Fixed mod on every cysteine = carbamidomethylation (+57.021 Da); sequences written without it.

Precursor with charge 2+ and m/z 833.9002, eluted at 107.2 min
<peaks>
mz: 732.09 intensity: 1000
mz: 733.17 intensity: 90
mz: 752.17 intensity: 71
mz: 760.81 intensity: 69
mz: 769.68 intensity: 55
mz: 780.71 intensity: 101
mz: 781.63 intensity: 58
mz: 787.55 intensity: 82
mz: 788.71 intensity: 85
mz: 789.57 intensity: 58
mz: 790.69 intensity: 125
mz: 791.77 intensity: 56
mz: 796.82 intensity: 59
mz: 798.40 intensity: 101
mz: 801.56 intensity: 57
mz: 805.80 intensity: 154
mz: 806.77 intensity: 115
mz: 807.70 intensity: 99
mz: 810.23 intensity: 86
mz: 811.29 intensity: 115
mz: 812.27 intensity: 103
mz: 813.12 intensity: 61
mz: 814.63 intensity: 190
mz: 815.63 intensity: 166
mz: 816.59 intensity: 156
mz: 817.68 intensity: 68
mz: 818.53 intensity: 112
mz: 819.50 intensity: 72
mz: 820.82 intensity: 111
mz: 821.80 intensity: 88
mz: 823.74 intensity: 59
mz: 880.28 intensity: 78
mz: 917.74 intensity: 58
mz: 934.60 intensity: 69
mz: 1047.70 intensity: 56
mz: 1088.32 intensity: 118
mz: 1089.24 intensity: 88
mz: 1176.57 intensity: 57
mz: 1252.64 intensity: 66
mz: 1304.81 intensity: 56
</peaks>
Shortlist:
- GFPIKEDFLEQSEQ - 0.99
Monoisotopic mass: 1665.7886 Da | Explained intensity: 33% | Bonds covered: 7 of 13 | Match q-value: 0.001 | Protein: Alpha-2-antiplasmin (SERPINF2, P08697) | Protein positions: 171-184 | Organism: Homo sapiens | Precursor neutral mass: 1665.786 Da
Peak labels:
mz,ion
732.09,y12++
787.55,b7
880.28,y7
934.60,b8
1047.70,b9
1176.57,b10
1252.64,y10
1304.81,b11

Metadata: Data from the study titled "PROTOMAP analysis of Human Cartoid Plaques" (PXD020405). This sample is of Homo sapiens origin. The sample: material: carotid atherosclerotic plaque tissue; clinical group: carotid atherosclerosis; method: SDS-PAGE in-gel tryptic digest, label-free LC-MS/MS; fraction: gel band 1. Digested with trypsin. Fragmentation = CID. Fragment tolerance: 0.5 m/z.